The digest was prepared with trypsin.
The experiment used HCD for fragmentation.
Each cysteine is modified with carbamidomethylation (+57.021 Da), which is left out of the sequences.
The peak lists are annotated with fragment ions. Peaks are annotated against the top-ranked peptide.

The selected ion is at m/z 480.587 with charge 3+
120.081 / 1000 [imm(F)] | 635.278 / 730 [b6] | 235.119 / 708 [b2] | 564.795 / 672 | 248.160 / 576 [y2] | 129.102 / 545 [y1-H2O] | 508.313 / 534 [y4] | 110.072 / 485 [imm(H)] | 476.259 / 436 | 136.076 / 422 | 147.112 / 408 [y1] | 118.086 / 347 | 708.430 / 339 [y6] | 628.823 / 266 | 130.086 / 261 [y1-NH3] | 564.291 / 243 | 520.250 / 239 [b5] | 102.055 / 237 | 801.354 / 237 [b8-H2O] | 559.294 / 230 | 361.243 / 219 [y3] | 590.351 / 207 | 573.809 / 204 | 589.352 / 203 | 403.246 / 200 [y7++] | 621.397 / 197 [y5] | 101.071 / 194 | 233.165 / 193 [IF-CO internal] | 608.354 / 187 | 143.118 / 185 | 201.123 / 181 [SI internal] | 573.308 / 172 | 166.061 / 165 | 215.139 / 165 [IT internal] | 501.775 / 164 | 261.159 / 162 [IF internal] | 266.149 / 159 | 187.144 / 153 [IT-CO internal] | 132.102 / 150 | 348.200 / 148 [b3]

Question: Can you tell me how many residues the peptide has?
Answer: Residue count: 13.

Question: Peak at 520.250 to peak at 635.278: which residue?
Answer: Peak-to-peak difference 115.028; matches aspartate (D), residue mass 115.027.

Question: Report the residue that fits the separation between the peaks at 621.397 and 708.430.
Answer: The gap amounts to 87.033; the matching residue is serine (S) at residue mass 87.032.

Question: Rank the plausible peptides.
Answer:
#1 PHIGDDPSIFITK: near certain